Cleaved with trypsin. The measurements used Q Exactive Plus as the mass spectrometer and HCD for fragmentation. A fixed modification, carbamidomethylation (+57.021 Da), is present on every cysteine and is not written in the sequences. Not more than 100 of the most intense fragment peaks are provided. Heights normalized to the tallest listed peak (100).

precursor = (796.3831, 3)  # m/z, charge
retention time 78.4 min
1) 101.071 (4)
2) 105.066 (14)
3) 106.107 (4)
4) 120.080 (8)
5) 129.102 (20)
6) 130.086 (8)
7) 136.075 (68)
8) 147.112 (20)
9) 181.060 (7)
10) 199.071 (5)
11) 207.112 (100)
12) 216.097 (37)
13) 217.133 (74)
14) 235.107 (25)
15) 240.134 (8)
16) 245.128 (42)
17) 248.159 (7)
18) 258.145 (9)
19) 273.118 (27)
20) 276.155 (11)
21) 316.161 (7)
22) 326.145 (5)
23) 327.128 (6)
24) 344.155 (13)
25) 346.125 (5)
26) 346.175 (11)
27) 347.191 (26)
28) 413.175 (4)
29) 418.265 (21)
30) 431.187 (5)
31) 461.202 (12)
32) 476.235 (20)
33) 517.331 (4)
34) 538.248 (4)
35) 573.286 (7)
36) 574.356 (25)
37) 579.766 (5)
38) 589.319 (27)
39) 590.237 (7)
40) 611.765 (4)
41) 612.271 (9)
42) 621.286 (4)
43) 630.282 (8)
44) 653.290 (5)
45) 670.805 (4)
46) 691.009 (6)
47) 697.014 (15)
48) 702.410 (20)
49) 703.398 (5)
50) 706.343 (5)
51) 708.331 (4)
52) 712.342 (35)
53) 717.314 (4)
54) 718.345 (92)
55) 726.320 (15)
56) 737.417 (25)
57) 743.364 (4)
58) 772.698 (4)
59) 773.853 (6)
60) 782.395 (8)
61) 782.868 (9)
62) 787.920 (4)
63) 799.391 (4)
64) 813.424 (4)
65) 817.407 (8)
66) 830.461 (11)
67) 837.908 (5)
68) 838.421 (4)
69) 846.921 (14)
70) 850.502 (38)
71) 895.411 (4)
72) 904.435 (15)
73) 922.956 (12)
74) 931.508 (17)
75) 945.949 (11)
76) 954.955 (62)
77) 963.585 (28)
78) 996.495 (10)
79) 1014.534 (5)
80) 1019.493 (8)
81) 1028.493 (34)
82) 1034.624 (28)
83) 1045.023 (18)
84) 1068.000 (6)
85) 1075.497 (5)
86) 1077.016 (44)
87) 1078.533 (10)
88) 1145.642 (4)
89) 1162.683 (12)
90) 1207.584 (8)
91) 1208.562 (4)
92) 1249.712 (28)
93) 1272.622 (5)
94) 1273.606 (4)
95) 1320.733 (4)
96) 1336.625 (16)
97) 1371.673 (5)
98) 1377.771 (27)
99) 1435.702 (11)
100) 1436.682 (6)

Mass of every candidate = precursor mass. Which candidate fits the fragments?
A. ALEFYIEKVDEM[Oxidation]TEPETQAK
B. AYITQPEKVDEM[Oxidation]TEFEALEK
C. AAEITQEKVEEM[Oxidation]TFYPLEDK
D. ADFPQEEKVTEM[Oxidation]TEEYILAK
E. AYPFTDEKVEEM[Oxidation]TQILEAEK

E
The counts of b and y ions that match are 1 for A, 6 for B, 2 for C, 3 for D and 20 for E.

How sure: very high
Peak labels:
207.11	a2+
718.35	y12++
217.13	PF-CO internal
136.08	immonium Y
954.96	y16++
1077.02	y18++
245.13	PF internal
1028.49	y17++
589.32	y5+
347.19	y3+
235.11	b2+
129.10	y1-H2O+
476.24	y4+
702.41	y6+
147.11	y1+
1045.02	y18-CH4SO++
931.51	y8+
1336.63	y11+
904.44	y15++
846.92	y14++
461.20	PFTD internal
922.96	y16-CH4SO++
830.46	y7+
346.18	PFT internal
276.16	y2+
945.95	y16-H2O++
1435.70	y12+
996.50	y17-CH4SO++
1078.53	y9+
258.15	y2-H2O+
782.40	y13++
1019.49	y17-H2O++
1207.58	y10+
120.08	immonium F
130.09	y1-NH3+
1068.00	y18-H2O++
837.91	y14-H2O++
1272.62	y11-CH4SO+
346.13	TDE internal
813.42	y7-NH3+
772.70	y19+++
101.07	immonium Q
Likely interfering peptide: SQGASQAILYGVGLTK [z=2] - b2+ 216.10, y2+ 248.16, b3+ 273.12, b4+ 344.16, y4+ 418.27, b5+ 431.19, y5+ 517.33, y6+ 574.36, b7+ 630.28, y7+ 737.42, b8+ 743.36, y8+ 850.50, y9+ 963.59, y10+ 1034.62, y11+ 1162.68, y12+ 1249.71, y14+ 1377.77